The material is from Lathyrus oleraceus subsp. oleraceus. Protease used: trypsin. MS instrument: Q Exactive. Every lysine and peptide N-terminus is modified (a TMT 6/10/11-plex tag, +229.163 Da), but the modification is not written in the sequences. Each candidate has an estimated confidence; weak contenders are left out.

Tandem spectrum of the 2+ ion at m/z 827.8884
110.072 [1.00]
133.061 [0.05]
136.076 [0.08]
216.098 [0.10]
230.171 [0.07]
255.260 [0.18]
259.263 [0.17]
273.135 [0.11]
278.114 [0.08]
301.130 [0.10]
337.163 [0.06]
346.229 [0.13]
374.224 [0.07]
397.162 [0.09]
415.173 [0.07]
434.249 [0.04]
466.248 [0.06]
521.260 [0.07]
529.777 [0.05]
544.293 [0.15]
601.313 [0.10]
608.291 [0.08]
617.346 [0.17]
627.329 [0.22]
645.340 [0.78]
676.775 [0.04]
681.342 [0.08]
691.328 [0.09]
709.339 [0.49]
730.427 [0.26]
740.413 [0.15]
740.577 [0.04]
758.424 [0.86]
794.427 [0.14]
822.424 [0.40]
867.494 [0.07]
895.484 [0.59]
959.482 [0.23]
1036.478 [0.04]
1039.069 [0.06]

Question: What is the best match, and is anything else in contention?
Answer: GSM(ox)STIHYNTNAN
Match confidence: 99%
Alternative assignments: none close

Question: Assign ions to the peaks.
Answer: 110.072 = imm. H, 133.061 = y1, 136.076 = imm. Y, 230.171 = intact tag, 346.229 = a2, 374.224 = b2, 415.173 = int. HYN, 521.260 = b3, 544.293 = b4-CH4SO, 608.291 = b4, 645.340 = b5-CH4SO, 681.342 = a5, 691.328 = b5-H2O, 709.339 = b5, 758.424 = b6-CH4SO, 794.427 = a6, 822.424 = b6, 895.484 = b7-CH4SO, 959.482 = b7

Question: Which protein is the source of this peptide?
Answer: p54 protein (p54, O49927, Pisum sativum), residues 334 to 346.

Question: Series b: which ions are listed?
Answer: b2, b3, b4, b5, b6 and b7.